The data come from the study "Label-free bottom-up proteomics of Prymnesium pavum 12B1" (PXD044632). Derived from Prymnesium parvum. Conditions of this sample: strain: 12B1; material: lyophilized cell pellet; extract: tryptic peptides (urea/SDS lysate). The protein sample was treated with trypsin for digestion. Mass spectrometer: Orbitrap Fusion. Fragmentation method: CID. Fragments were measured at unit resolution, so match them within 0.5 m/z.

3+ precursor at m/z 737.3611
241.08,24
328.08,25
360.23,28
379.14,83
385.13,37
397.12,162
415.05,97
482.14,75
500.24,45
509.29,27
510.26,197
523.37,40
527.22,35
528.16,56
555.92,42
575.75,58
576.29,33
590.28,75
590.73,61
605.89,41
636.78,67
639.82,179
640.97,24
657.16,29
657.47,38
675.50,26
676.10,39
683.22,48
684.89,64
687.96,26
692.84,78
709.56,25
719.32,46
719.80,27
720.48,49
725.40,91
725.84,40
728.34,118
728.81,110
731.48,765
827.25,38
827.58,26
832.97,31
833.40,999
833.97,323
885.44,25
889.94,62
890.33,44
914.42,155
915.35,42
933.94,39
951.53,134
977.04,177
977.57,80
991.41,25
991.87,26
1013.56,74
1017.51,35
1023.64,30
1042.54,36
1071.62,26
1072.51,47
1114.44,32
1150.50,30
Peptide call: QESSLPIAAYHVSGEYSMLK [99%]
PTMs: none; Calculated monoisotopic mass: 2209.0725 Da; Mass error: -5.0 ppm; Share of listed intensity explained: 52%; Cleavages seen: 9 of 19; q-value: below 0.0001; Organism: Prymnesium parvum; Measured neutral mass: 2209.061 Da; Residues whose order the peaks leave open: Q1-E2, P6-I7, G14-K20
Annotated peaks: 241.08 (b2-17); 328.08 (b3-17); 415.05 (b4-17); 527.22 (b5-18); 575.75 (y10^2+); 639.82 (b12-18^2+); 657.47 (y11^2+); 728.34 (y13^2+); 731.48 (p-18^3+); 827.25 (y7); 833.40 (y15^2+); 889.94 (y16^2+); 914.42 (y8); 915.35 (y8 isotope); 977.04 (y18^2+); 1013.56 (y9); 1150.50 (y10)